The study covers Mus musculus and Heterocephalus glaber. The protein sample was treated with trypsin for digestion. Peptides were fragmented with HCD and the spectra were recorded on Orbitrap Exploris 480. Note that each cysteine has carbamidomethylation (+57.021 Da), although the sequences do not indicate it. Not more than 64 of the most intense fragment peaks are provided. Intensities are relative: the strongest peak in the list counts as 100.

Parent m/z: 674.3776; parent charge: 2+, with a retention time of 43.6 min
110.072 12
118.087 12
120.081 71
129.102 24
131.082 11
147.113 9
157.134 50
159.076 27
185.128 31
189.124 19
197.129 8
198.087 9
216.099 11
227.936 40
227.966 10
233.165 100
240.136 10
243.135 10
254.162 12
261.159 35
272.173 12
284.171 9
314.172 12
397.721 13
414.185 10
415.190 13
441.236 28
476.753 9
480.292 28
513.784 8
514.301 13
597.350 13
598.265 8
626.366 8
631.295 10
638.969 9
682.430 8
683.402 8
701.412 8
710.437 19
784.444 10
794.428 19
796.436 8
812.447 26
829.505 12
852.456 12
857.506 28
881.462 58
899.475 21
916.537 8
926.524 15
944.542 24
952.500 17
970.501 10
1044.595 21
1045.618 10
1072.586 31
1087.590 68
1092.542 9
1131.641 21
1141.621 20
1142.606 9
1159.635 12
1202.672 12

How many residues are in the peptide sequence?
Number of residues: 12.

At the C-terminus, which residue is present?
Valine, symbol V.

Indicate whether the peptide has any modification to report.
Negative.

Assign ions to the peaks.
233.165 [a2], 120.081 [F immonium], 1087.590 [y10], 261.159 [b2], 1072.586 [b9], 857.506 [b7], 944.542 [b8], 1044.595 [a9], 1131.641 [a10], 1141.621 [b10-H2O], 189.124 [y2], 710.437 [b6], 926.524 [b8-H2O], 597.350 [PRPVF internal], 1159.635 [b10], 118.087 [y1], 1142.606 [b10-NH3]

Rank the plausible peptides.
FLPRPVFSQSAV
Reliability: 99%
Alternatives: none